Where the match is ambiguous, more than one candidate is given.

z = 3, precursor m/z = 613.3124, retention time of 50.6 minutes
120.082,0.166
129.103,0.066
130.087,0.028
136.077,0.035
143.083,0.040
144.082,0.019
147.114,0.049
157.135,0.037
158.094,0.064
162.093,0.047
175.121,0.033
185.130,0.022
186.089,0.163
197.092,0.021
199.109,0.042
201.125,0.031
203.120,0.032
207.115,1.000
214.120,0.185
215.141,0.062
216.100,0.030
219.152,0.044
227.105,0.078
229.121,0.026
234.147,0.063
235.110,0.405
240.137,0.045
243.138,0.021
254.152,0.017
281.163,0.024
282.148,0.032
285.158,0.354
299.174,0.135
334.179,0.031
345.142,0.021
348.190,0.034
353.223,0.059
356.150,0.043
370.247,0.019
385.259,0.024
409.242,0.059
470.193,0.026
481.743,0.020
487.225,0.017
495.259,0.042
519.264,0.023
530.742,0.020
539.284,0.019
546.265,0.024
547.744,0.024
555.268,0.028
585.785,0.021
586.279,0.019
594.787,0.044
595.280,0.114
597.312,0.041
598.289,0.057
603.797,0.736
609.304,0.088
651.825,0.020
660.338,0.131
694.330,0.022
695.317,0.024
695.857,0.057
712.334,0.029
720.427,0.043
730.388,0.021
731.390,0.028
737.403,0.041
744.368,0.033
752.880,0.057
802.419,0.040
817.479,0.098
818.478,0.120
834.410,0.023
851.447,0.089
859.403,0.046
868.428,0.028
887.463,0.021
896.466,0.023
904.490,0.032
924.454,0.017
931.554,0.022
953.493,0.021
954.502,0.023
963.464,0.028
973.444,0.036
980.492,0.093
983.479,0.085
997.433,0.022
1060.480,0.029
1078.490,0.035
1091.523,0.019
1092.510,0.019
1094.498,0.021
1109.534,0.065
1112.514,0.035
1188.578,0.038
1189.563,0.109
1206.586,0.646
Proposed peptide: SFVNALPEENKNFNSK (prob. 99%)
Modified residues: none
Formula: C81H124N22O27
Calculated mass: 1836.9006 Da
Matched intensity: 76%
Backbone bonds with an ion: 14 of 15
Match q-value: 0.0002
Measured neutral mass: 1836.915 Da
Stretches of unproven order: S1-F2
Explained peaks: 147.114: y1, 234.147: y2, 348.190: y3, 495.259: y4, 609.304: y5, 737.403: y6, 851.447: y7, 980.492: y8, 1109.534: y9, 555.268: y9(2+), 1206.586: y10, 603.797: y10(2+), 660.338: y11(2+), 695.857: y12(2+), 752.880: y13(2+), 802.419: y14(2+), 235.110: b2, 334.179: b3, 519.264: b5, 129.103: y1-H2O, 130.087: y1-NH3, 834.410: y7-NH3, 963.464: y8-NH3, 481.743: y8-H2O(2+), 1091.523: y9-H2O, 1092.510: y9-NH3, 546.265: y9-H2O(2+), 1188.578: y10-H2O, 1189.563: y10-NH3, 594.787: y10-H2O(2+), 595.280: y10-NH3(2+), 651.825: y11-NH3(2+), 744.368: y13-NH3(2+), 207.115: a2, 157.135: int. AL-CO, 158.094: int. NA-CO, 185.130: int. AL, 186.089: int. NA, 199.109: int. PE-CO, 214.120: int. VN, 227.105: int. PE, 285.158: int. VNA, 299.174: int. NAL, 356.150: int. PEE, 470.193: int. PEEN, 598.289: int. PEENK, 712.334: int. PEENKN, 120.082: imm(F)
Probably mixed in: AASDIAM(+15.99)TELPPTHPIR (3+), giving 143.083: b2, 175.121: y1, 345.142: b4, 385.259: y3, 720.427: y6, 817.479: y7

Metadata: The proteins were cleaved with trypsin. Mass spectrometer Orbitrap Fusion Lumos, fragmentation HCD.